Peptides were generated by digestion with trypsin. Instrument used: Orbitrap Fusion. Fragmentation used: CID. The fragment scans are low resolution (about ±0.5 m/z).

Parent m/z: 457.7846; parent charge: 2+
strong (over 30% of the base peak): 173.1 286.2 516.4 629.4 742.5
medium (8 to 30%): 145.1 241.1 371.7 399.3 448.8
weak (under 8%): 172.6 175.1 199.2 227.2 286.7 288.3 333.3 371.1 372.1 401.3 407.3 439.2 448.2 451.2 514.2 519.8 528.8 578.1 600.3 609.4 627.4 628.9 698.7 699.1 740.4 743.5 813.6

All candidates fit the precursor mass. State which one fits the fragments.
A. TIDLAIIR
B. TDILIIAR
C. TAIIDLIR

Answer: C
Number of matched b and y ions: 8 for A, 5 for B and 15 for C.

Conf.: 99%
Interpreted peaks: 742.5 [y6], 629.4 [y5], 173.1 [b2], 286.2 [b3], 516.4 [y4], 371.7 [y6(2+)], 145.1 [a2], 399.3 [b4], 448.8 [precursor-18(2+)], 288.3 [y2], 401.3 [y3], 740.4 [b7], 175.1 [y1], 627.4 [b6], 514.2 [b5], 743.5 [y6 M+1]